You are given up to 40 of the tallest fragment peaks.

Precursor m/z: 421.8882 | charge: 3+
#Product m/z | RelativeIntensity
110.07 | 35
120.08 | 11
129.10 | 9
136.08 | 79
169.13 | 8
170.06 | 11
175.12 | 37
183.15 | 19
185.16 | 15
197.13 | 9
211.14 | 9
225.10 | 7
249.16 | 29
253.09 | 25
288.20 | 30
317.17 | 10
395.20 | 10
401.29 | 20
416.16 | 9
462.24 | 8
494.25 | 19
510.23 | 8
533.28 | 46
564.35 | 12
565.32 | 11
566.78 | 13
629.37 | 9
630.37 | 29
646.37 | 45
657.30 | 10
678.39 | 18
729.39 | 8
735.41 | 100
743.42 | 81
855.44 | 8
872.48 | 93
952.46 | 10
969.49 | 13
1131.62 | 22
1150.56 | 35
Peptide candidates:
1. LYDHGNYLLR | 0.99
Mods: none | Elemental formula: C58H86N16O16 | Calculated monoisotopic mass: 1262.6408 Da | Backbone bonds with an ion: 9 of 9 | Protein's organism: Sordaria macrospora | Residues whose order the peaks leave open: none
Fragment assignments: 175.12 [y1+]; 288.20 [y2+]; 401.29 [y3+]; 564.35 [y4+]; 678.39 [y5+]; 735.41 [y6+]; 872.48 [y7+]; 494.25 [y8++]; 1150.56 [y9+]; 855.44 [y7-NH3+]; 969.49 [y8-H2O+]; 566.78 [y9-H2O++]; 249.16 [a2+]; 225.10 [internal-DH-CO]; 253.09 [internal-DH]; 416.16 [internal-YDH]; 110.07 [H immonium]; 136.08 [Y immonium]

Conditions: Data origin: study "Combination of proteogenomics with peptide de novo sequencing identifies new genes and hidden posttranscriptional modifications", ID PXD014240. The sample derives from Sordaria macrospora. Conditions of this sample: strain: R19027 (wild type); genotype: wild type; genome: PRJNA391581; material: mycelium; time: 7 days; medium: BMM liquid medium; method: trypsin digestion, pH 8. The protease here was trypsin.